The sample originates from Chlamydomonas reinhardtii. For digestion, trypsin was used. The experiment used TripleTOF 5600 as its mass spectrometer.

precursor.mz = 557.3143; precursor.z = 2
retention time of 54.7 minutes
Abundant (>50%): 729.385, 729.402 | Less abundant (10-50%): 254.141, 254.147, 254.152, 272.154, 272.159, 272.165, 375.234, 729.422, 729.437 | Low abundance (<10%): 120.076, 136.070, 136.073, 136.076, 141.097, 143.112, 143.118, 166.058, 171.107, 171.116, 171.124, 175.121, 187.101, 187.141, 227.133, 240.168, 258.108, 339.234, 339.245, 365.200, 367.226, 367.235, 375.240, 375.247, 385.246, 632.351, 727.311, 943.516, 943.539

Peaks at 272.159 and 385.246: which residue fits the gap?
The spacing of 113.087 matches leucine or isoleucine (L/I), whose residue mass is 113.084.

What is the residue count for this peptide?
Its length is 11 residues.

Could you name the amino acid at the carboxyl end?
Arginine, symbol R.

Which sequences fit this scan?
#1 VATLPAADISR, very strong, 99%

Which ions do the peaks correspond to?
y7	729.385
b3-18	254.152
b3	272.159
y3	375.234
a2	143.118
y1	175.121
y7^2	365.200
b4-18	367.235
b4	385.246
y9	943.516
internal AAD	258.108

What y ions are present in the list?
y1, y3, y7 and y9.

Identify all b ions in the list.
b3 and b4.

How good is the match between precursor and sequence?
With a calculated m/z of 557.3168, the error comes to -4.4 ppm.